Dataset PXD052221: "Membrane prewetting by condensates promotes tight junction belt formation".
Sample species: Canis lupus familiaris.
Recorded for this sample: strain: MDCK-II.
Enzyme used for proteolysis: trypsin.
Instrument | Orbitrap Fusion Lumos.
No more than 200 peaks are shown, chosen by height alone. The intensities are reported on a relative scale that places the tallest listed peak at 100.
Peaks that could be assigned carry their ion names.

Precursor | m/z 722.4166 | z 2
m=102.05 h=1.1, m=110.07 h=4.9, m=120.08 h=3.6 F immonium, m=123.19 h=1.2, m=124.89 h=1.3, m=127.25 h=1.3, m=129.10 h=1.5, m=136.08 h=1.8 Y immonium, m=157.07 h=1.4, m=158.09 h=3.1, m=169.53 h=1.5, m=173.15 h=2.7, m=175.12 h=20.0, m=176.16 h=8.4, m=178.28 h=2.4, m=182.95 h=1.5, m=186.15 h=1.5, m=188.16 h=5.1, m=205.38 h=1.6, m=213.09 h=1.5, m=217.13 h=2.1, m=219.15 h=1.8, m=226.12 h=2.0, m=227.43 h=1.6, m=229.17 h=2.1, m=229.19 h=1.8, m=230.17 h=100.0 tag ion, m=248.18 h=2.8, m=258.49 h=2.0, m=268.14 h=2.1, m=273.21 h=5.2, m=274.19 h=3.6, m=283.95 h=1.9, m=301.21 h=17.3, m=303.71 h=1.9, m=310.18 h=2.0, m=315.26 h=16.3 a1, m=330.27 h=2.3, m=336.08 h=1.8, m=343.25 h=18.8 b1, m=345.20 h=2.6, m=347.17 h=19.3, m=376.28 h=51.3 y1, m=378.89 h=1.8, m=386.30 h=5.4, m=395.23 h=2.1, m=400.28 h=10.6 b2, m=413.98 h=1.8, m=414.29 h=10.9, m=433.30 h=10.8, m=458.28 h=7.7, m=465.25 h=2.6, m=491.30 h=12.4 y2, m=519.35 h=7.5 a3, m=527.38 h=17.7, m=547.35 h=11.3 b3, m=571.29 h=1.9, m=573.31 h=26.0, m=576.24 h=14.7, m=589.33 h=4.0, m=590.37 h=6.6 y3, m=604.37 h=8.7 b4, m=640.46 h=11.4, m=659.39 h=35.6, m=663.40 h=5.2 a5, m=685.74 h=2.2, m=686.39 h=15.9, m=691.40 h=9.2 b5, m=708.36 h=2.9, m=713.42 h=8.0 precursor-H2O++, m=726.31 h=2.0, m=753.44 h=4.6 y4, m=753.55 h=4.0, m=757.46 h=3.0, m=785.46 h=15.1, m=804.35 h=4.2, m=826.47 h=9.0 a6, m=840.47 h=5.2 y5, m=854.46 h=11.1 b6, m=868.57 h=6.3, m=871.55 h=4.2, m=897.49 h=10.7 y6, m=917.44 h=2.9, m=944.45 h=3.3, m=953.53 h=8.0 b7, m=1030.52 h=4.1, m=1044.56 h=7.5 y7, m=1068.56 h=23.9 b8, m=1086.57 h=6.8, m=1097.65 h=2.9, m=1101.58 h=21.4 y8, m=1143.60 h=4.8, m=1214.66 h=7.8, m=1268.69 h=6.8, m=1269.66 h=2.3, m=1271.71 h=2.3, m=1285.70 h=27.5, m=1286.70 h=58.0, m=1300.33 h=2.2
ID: [+229.1629]-LGFGSYVDK[+229.1629]
Estimated probability: 99%
Could also be: none
Elemental formula: C62[13C]8H108N12[15N]2O18
Calculated mass: 1442.8175 Da
Error: +0.8 ppm
Backbone bonds with an ion: 8 of 8
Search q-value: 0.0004
From protein: Integrin beta (ITGB8, A0A8C0P6P1)
Protein positions: 185-193
Organism: Canis lupus
Observed mass: 1442.819 Da
Residues the ladder does not order: none